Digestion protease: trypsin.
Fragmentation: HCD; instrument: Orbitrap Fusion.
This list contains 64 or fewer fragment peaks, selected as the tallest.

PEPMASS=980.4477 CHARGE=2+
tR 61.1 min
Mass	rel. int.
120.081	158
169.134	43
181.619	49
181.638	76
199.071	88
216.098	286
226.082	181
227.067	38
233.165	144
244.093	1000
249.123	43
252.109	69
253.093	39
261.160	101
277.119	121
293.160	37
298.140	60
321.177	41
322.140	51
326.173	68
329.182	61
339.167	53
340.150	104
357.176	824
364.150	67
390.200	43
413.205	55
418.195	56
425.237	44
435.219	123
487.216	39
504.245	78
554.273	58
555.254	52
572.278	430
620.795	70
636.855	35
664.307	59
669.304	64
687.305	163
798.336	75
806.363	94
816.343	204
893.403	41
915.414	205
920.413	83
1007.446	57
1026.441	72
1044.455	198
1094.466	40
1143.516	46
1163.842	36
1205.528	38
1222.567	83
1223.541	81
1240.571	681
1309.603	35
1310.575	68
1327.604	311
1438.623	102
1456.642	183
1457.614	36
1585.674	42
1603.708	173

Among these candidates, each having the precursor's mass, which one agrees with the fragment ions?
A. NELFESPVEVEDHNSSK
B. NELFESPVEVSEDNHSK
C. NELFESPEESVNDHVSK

The answer is A, NELFESPVEVEDHNSSK.

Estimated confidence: 99%
Ion assignments: 120.081 Imm-F; 216.098 a2; 226.082 b2-H2O; 227.067 b2-NH3; 233.165 internal LF-CO; 244.093 b2; 249.123 internal FE-CO; 252.109 internal HN; 253.093 internal DH; 261.160 internal LF; 277.119 internal FE; 321.177 y3; 326.173 internal PVE; 329.182 a3; 339.167 b3-H2O; 340.150 b3-NH3; 357.176 b3; 364.150 internal FES; 390.200 internal ELF; 413.205 internal ESPV; 418.195 y4-NH3; 425.237 internal PVEV; 435.219 y4; 487.216 b4-NH3; 504.245 b4; 554.273 y5-H2O; 555.254 y5-NH3; 572.278 y5; 620.795 y11^2+; 664.307 y12^2+; 669.304 y6-H2O; 687.305 y6; 798.336 y7-H2O; 816.343 y7; 915.414 y8; 1026.441 y9-H2O; 1044.455 y9; 1143.516 y10; 1222.567 y11-H2O; 1223.541 y11-NH3; 1240.571 y11; 1309.603 y12-H2O; 1310.575 y12-NH3; 1327.604 y12; 1438.623 y13-H2O; 1456.642 y13; 1603.708 y14